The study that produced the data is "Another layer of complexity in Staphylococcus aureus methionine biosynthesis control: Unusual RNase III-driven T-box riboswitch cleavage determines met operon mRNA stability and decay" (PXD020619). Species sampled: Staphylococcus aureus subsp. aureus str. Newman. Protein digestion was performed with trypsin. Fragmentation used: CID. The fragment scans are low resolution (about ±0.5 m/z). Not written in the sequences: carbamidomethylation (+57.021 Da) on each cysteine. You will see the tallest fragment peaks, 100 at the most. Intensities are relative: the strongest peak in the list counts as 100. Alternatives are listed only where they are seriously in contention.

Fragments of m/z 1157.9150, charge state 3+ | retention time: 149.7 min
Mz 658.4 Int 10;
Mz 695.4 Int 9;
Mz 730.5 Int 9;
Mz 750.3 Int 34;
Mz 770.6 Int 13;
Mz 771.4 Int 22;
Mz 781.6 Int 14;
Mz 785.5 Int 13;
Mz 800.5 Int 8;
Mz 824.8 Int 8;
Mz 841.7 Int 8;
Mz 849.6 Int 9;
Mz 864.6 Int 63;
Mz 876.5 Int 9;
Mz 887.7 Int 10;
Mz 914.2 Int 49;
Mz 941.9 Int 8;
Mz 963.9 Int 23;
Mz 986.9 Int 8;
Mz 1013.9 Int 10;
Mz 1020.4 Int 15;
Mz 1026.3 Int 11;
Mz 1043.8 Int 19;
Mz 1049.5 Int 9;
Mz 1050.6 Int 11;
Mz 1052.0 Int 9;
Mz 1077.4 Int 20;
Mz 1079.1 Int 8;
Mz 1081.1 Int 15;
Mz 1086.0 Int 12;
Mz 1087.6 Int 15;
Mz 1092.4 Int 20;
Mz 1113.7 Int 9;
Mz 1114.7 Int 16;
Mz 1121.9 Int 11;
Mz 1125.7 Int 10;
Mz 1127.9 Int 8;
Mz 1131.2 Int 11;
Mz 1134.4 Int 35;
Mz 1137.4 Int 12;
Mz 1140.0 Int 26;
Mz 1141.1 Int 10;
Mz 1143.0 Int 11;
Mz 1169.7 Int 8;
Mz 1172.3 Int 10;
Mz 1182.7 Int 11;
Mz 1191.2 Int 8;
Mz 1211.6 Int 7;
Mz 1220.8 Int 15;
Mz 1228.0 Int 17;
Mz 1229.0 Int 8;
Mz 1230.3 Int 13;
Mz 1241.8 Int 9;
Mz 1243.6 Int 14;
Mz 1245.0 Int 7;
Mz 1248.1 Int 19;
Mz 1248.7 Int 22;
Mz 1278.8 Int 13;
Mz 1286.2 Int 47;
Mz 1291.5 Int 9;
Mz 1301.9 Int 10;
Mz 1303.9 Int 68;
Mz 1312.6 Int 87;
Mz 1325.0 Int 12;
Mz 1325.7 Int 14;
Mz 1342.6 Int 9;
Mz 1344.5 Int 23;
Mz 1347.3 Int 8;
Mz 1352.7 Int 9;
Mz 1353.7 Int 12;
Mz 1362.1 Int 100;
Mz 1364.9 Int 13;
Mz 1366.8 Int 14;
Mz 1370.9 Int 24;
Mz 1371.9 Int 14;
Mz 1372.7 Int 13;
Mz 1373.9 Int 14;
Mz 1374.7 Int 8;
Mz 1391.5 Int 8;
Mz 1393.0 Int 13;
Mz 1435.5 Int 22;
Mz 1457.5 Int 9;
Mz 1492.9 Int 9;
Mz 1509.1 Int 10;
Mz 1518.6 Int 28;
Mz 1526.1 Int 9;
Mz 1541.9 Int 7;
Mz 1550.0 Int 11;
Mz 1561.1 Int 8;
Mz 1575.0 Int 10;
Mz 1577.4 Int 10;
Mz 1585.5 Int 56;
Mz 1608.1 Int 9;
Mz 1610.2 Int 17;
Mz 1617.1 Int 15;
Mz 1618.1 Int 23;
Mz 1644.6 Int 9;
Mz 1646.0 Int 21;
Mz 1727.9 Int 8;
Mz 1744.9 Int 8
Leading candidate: [Delta:H(2)C(2)]-IYADNFVQDLNNLVVGANEDGYHLINVNVGR
Match probability: 80%
Observed mass: 3470.723 Da
Peak labels: y(6) at 658.4; b(6) at 750.3; y(7) at 771.4; y(16)(2+) at 864.6; y(17)(2+) at 914.2; y(18)(2+) at 963.9; y(19)(2+) at 1020.4; y(20)(2+) at 1077.4; b(9) at 1092.4; y(21)(2+) at 1134.4; y(11) at 1241.8; y(23)(2+) at 1248.1; y(24)(2+) at 1312.6; y(25)(2+) at 1362.1; y(26)(2+) at 1435.5; y(28)(2+) at 1550.0; y(29)(2+) at 1585.5; b(14) at 1646.0; y(16) at 1727.9; b(15) at 1744.9